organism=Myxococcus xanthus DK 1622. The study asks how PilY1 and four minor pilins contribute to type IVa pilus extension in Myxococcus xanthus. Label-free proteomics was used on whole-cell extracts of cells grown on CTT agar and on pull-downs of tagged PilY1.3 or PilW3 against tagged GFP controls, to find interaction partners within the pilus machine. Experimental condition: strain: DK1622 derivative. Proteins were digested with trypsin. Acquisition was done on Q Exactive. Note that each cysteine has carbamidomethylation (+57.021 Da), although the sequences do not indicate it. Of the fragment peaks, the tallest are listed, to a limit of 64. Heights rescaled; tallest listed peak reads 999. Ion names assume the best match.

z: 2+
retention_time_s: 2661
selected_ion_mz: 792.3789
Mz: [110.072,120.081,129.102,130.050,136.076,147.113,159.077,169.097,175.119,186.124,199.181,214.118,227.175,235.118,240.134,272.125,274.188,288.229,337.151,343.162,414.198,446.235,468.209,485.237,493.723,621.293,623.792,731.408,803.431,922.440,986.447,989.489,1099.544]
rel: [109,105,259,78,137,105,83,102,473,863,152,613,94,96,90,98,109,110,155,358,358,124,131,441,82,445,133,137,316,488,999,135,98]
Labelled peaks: 147.113 is y1, 621.293 is y5, 986.447 is y8, 493.723 is y8++, 214.118 is b2, 343.162 is b3, 414.198 is b4, 485.237 is b5, 129.102 is y1-H2O, 468.209 is b5-NH3, 186.124 is a2, 235.118 is int. PH, 272.125 is int. EAA, 110.072 is imm H
Sequence: NVEAALPHMPTM[Oxidation]EK (confidence 0.98)
PTMs: oxidation on M12
Formula: C67H110N18O22S2
Calculated monoisotopic mass: 1582.7483 Da
Error: -3.2 ppm
Share of listed intensity explained: 61%
Bonds covered: 7 of 13
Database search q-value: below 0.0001
Neutral mass: 1582.743 Da